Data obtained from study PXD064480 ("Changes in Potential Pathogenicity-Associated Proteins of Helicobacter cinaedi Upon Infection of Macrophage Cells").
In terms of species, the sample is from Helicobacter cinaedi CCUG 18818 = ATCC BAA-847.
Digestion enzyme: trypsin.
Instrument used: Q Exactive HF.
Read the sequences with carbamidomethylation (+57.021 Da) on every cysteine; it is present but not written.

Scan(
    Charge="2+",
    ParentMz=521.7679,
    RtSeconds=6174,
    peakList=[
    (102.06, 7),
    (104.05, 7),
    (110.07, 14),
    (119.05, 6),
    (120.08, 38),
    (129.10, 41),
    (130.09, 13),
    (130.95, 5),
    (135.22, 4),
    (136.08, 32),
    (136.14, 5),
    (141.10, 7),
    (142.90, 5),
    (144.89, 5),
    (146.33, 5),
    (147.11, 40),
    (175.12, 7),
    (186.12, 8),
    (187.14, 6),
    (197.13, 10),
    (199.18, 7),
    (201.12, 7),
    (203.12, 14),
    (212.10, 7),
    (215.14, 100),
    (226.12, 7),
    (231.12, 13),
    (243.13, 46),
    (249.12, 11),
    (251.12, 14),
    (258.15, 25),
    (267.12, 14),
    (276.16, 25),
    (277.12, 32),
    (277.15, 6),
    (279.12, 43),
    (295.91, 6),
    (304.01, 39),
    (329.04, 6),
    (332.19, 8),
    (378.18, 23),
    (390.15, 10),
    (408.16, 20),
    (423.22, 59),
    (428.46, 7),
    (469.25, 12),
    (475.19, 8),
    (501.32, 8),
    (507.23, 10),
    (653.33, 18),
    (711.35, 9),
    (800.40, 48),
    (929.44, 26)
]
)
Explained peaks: 102.06 immonium E, 104.05 immonium M, 120.08 immonium F, 129.10 y1-H2O, 130.09 y1-NH3, 147.11 y1, 203.12 internal MV-CO, 215.14 a2, 231.12 internal MV, 243.13 b2, 249.12 internal EF-CO, 251.12 internal FM-CO, 258.15 y2-H2O, 276.16 y2, 277.12 internal EF, 279.12 internal FM, 378.18 internal FMV, 390.15 internal EFM-H2O, 408.16 internal EFM, 423.22 y3, 507.23 internal EFMV, 653.33 y5, 800.40 y6, 929.44 y7
Leading candidate: IEFMVFEK - 0.99
Mods: none | Elemental formula: C50H75N9O13S | Precursor mass error: +0.7 ppm | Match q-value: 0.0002 | Stretches of unproven order: M4-V5